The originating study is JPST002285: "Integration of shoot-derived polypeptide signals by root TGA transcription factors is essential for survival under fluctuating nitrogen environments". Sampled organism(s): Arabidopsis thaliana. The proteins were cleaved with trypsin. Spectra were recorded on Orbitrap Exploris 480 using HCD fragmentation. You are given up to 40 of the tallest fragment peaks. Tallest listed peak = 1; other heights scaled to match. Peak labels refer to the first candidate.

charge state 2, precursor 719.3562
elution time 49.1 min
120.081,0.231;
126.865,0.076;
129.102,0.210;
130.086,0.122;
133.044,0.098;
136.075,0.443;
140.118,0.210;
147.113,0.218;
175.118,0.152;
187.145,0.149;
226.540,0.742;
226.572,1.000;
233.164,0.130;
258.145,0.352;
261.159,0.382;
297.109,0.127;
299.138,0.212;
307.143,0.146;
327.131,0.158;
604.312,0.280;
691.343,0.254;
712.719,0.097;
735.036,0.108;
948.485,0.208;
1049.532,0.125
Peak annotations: 129.10: y1-H2O | 130.09: y1-NH3 | 133.04: C(cam) immonium | 147.11: y1 | 258.15: b3 | 307.14: y2 | 604.31: y5 | 691.34: y6 | 948.49: y9 | 1049.53: y10
Candidate: SGLMTGSISPSIC(cam)K [near certain]
Mods: carbamidomethylation on C13
Molecular formula: C59H104N16O21S2
Mass error: -1.7 ppm
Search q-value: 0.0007
Neutral mass: 1436.698 Da